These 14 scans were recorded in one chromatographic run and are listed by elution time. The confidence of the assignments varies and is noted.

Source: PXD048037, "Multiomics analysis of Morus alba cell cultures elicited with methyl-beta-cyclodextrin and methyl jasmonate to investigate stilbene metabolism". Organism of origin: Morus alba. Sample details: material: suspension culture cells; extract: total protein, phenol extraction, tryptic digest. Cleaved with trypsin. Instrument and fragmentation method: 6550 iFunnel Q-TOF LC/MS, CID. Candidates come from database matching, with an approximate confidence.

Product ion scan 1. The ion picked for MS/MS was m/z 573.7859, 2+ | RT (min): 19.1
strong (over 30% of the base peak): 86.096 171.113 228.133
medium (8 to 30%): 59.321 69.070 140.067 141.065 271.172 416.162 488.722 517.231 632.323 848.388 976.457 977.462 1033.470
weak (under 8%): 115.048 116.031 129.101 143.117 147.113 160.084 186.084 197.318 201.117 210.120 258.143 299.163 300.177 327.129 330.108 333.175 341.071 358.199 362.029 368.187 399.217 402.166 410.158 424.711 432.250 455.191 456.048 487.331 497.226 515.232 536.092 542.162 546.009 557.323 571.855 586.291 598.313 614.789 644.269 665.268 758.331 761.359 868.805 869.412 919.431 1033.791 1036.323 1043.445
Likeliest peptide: IGGASEAEVGEK
Probability: 99%
Modifications: none; Precursor error: +0.7 ppm; Cleavages seen: 10 of 11
Ion assignments: 86.096: Imm-L/I; 129.101: y1-H2O; 143.117: a2; 147.113: y1; 171.113: b2; 210.120: b3-H2O; 228.133: b3; 258.143: y2-H2O; 333.175: y3; 368.187: b5-H2O; 424.711: y8^2+; 432.250: y4; 497.226: b6-H2O; 586.291: b7; 632.323: y6; 761.359: y7; 848.388: y8; 919.431: y9; 976.457: y10; 977.462: y10 isotope; 1033.470: y11

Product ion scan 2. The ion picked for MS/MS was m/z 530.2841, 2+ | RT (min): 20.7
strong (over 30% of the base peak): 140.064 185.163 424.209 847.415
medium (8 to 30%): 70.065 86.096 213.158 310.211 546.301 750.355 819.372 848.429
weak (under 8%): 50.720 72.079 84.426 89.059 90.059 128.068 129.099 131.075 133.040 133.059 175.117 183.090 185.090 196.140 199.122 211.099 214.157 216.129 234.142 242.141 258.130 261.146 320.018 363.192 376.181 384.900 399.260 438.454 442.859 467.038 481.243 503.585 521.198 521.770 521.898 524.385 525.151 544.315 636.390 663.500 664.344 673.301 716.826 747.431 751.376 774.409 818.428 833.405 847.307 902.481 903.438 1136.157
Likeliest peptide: LVPSASAAESK
Probability: 65%
Ion assignments: 70.065: Imm-P; 72.079: Imm-V; 86.096: Imm-L/I; 185.090: int(PS); 185.163: a2; 213.158: b2; 216.129: y2-H2O; 234.142: y2; 310.211: b3; 363.192: y3; 424.209: y9^2+; 521.770: p-NH3^2+; 750.355: y8; 847.415: y9

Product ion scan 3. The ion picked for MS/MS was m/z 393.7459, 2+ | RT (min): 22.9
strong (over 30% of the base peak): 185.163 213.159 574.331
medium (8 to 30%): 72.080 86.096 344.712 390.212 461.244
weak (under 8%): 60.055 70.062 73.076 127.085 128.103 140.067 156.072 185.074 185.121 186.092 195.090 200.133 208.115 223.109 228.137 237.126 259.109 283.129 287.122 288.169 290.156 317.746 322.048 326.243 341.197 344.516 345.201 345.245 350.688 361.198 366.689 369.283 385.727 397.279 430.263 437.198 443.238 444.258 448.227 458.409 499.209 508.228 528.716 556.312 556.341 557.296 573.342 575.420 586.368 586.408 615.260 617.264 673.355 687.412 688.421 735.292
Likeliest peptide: VILATNR
Probability: 90%
Modifications: none; Precursor error: +1.7 ppm; Cleavages seen: 4 of 6
Ion assignments: 72.080: Imm-V; 86.096: Imm-L/I; 185.163: a2; 213.159: b2; 326.243: b3; 369.283: a4; 390.212: y3; 397.279: b4; 443.238: y4-H2O; 461.244: y4; 556.312: y5-H2O; 557.296: y5-NH3; 574.331: y5; 687.412: y6

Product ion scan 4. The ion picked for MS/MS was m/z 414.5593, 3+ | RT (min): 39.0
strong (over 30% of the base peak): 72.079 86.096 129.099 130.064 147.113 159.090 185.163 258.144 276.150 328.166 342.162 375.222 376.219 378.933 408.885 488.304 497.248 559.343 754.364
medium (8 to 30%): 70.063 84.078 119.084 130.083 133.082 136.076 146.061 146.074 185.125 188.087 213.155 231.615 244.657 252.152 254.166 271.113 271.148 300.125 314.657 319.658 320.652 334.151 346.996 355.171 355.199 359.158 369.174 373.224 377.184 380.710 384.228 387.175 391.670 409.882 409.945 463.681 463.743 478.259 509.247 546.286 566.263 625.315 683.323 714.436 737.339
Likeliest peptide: RPENWALVEK
Probability: 99%
Modifications: none; Precursor error: -0.3 ppm; Cleavages seen: 7 of 9
Ion assignments: 70.063: Imm-P; 72.079: Imm-V; 86.096: Imm-L/I; 147.113: y1; 159.090: Imm-W; 244.657: y4^2+; 254.166: b2; 258.144: y2-H2O; 276.150: y2; 342.162: b5^2+; 369.174: b6-NH3^2+; 375.222: y3; 408.885: p-NH3^3+; 488.304: y4; 497.248: b4; 559.343: y5; 683.323: b5; 737.339: b6-NH3; 754.364: b6

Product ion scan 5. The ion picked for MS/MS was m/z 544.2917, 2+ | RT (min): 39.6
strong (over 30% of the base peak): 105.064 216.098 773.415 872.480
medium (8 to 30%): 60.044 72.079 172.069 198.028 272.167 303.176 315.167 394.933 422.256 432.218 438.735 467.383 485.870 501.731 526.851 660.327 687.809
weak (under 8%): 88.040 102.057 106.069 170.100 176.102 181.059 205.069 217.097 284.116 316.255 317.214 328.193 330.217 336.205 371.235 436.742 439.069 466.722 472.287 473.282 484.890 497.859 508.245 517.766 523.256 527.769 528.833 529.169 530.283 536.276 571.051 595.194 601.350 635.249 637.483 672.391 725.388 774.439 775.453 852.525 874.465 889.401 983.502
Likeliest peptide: SQVLDLEQR
Probability: 99%
Modifications: none; Precursor error: +1.8 ppm; Cleavages seen: 5 of 8
Ion assignments: 60.044: a1; 72.079: Imm-V; 88.040: Imm-D; 216.098: b2; 303.176: y2; 315.167: b3; 432.218: y3; 436.742: y7^2+; 660.327: y5; 773.415: y6; 872.480: y7; 983.502: y8-NH3

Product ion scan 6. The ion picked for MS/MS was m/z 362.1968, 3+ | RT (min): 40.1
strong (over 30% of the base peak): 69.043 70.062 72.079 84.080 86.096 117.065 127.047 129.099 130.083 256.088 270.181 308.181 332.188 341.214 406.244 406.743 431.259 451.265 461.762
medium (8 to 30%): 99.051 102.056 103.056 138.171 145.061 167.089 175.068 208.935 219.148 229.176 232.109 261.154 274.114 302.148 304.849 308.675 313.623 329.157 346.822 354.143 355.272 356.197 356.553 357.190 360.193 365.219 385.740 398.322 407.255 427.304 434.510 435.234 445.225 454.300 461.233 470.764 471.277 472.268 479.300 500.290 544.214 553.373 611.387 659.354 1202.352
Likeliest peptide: GSEPVHLFAK
Probability: 90%
Modifications: none; Precursor error: -2.5 ppm; Cleavages seen: 4 of 9
Ion assignments: 72.079: Imm-V; 84.080: Imm-K-NH3; 86.096: Imm-L/I; 102.056: Imm-E; 117.065: a2; 145.061: b2; 308.181: y5^2+; 356.197: p-H2O^3+; 365.219: y3; 406.244: y7^2+; 461.762: y8-H2O^2+; 470.764: y8^2+

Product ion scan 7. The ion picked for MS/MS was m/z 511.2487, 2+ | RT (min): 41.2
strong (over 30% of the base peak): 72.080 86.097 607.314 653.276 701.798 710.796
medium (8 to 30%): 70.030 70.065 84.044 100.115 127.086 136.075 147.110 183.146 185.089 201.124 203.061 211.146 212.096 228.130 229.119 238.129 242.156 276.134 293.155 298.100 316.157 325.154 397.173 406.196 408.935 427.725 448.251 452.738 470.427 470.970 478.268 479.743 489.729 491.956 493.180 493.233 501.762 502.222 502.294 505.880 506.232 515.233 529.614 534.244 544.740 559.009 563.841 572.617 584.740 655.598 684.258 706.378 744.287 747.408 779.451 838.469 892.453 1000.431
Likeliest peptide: EADVESMIK
Probability: 99%
Modifications: none; Precursor error: +3.0 ppm; Cleavages seen: 5 of 8
Ion assignments: 72.080: Imm-V; 84.044: Imm-E-H2O; 86.097: Imm-L/I; 147.110: y1; 298.100: b3-H2O; 397.173: b4-H2O; 478.268: y4; 607.314: y5; 706.378: y6; 744.287: b7-H2O; 892.453: y8

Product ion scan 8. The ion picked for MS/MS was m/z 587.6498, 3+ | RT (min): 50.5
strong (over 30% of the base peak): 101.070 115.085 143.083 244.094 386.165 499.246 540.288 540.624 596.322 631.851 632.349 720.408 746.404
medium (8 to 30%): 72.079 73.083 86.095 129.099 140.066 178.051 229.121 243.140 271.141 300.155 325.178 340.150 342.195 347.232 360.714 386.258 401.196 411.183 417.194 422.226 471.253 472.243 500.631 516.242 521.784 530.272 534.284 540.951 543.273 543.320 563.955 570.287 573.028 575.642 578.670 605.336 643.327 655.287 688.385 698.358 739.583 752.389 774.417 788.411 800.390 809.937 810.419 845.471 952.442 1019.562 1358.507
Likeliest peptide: AAQDIAATDLAPTHPIR
Probability: 90%
Modifications: none; Precursor error: +3.3 ppm; Cleavages seen: 7 of 16
Ion assignments: 86.095: Imm-L/I; 101.070: Imm-Q; 115.085: a2; 143.083: b2; 271.141: b3; 300.155: int(DIA); 360.714: y6^2+; 386.165: b4; 471.253: a5; 499.246: b5; 540.288: y15^3+; 540.624: y15^3+ isotope; 570.287: b6; 596.322: y11^2+; 631.851: y12^2+; 632.349: y12^2+ isotope; 688.385: y13^2+; 720.408: y6; 774.417: y7-NH3; 809.937: y15^2+; 1019.562: y9

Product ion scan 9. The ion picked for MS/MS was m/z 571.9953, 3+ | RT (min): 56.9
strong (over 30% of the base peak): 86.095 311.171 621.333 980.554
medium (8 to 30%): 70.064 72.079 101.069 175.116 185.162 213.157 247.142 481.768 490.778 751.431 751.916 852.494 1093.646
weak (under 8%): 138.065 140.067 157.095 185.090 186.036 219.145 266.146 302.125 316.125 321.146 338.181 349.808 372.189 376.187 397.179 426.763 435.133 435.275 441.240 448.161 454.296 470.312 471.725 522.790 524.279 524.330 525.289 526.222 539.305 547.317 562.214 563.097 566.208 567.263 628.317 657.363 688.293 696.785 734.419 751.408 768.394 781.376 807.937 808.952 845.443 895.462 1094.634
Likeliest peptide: VLTRPVADQLPSVYR
Probability: 99%
Modifications: none; Precursor error: +3.9 ppm; Cleavages seen: 9 of 14
Ion assignments: 70.064: Imm-P; 72.079: Imm-V; 86.095: Imm-L/I; 101.069: Imm-Q; 175.116: y1; 185.090: int(PS); 185.162: a2; 213.157: b2; 311.171: y5^2+; 338.181: y2; 470.312: b4; 481.768: b9-H2O^2+; 490.778: b9^2+; 524.279: y4; 547.317: b10^2+; 621.333: y5; 734.419: y6; 751.408: y13^2+; 807.937: y14^2+; 845.443: y7-NH3; 852.494: b8; 980.554: b9; 1093.646: b10

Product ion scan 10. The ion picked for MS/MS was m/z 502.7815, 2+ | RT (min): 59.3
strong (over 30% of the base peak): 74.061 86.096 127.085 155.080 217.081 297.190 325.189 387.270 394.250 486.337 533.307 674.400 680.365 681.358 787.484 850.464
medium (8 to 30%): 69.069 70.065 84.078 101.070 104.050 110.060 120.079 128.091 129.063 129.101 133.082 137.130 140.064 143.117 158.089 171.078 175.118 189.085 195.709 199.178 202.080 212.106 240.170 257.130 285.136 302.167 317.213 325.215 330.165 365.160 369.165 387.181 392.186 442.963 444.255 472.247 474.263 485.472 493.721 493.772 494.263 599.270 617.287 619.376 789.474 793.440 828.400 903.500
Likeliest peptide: GPGLFSEIGK
Probability: 70%
Competing matches: TDIGMVVIR as its M+1 isotope (prob. 5%)
The evidence is split between these peptides.
Ion assignments under the best match: 70.065: Imm-P; 86.096: Imm-L/I; 120.079: Imm-F; 127.085: a2; 129.101: y1-H2O; 155.080: b2; 212.106: b3; 297.190: a4; 317.213: y3; 325.189: b4; 330.165: int(SEI); 472.247: b5; 474.263: y9^2+; 493.772: p-H2O^2+; 494.263: p-NH3^2+; 680.365: y6; 793.440: y7; 850.464: y8

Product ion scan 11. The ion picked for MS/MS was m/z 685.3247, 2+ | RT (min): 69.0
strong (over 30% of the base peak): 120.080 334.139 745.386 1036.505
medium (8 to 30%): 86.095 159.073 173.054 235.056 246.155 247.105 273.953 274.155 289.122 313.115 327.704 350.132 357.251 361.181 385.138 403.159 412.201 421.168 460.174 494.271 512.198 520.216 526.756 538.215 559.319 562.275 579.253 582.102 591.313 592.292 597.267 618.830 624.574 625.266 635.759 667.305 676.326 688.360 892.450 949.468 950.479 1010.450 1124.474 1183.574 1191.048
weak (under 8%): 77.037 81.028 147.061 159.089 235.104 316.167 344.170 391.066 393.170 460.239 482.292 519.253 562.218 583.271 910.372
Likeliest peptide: DAFSGFGEVVDAR
Probability: 99%
Modifications: none; Precursor error: +2.8 ppm; Cleavages seen: 9 of 12
Ion assignments: 120.080: Imm-F; 159.073: a2; 246.155: y2; 334.139: b3; 361.181: y3; 403.159: b4-H2O; 421.168: b4; 460.174: b5-H2O; 559.319: y5; 592.292: y11^2+; 597.267: a6; 625.266: b6; 676.326: p-H2O^2+; 688.360: y6; 745.386: y7; 892.450: y8; 949.468: y9; 950.479: y9 isotope; 1036.505: y10; 1124.474: b11; 1183.574: y11

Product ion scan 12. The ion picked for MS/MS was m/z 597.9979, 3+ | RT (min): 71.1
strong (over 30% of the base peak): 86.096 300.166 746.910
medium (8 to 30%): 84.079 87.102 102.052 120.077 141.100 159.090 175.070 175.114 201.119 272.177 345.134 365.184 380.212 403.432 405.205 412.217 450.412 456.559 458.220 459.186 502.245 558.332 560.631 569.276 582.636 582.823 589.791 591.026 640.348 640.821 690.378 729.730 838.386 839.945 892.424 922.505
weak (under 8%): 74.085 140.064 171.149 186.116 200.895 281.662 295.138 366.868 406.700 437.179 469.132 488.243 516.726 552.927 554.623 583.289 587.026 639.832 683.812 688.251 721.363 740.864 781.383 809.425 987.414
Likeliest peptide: IWITNEIIHNPTVNK
Probability: 99%
Modifications: none; Precursor error: +2.2 ppm; Cleavages seen: 8 of 14
Ion assignments: 84.079: Imm-K-NH3; 86.096: Imm-L/I; 159.090: Imm-W; 272.177: a2; 300.166: b2; 412.217: int(NPTV); 558.332: y5; 582.823: y10^2+; 639.832: y11^2+; 690.378: y12^2+; 746.910: y13^2+; 809.425: y7; 839.945: y14^2+; 922.505: y8

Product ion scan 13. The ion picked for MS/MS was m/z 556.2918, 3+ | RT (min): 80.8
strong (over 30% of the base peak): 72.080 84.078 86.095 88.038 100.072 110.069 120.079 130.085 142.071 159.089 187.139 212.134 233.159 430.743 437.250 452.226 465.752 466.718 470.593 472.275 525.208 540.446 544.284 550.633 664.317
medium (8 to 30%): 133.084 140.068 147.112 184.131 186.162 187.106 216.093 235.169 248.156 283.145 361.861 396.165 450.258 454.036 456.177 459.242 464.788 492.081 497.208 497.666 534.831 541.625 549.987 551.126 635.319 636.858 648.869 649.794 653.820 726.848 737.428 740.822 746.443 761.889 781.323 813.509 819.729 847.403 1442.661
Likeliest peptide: [-17.0265]-QFHEIVGHFVEITK
Probability: 99%
Modifications: cyclisation to pyroglutamate on the N-terminus; Precursor error: +1.2 ppm; Cleavages seen: 7 of 13
Ion assignments: 72.080: Imm-V; 86.095: Imm-L/I; 110.069: Imm-H; 120.079: Imm-F; 130.085: y1-NH3; 147.112: y1; 248.156: y2; 396.165: b3; 437.250: y7^2+; 465.752: y8^2+; 472.275: y4-H2O; 525.208: b4; 653.820: b11^2+

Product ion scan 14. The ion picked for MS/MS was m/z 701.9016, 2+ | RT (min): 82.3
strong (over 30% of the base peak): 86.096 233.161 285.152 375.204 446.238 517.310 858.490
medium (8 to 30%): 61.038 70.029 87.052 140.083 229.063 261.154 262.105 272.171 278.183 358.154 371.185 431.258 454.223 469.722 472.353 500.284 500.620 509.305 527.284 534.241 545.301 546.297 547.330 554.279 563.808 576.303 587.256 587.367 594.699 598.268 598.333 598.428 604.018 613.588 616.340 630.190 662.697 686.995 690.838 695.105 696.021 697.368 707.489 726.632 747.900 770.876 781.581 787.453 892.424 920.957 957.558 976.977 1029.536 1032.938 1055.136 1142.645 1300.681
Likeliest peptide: LFNAVAAEDLIVK
Probability: 99%
Modifications: none; Precursor error: +1.3 ppm; Cleavages seen: 7 of 12
Ion assignments: 86.096: Imm-L/I; 233.161: a2; 285.152: int(NAV); 375.204: b3; 446.238: b4; 472.353: y4; 517.310: a5; 545.301: b5; 587.367: y5; 598.333: b6-H2O; 616.340: b6; 787.453: y7; 858.490: y8; 957.558: y9; 1142.645: y11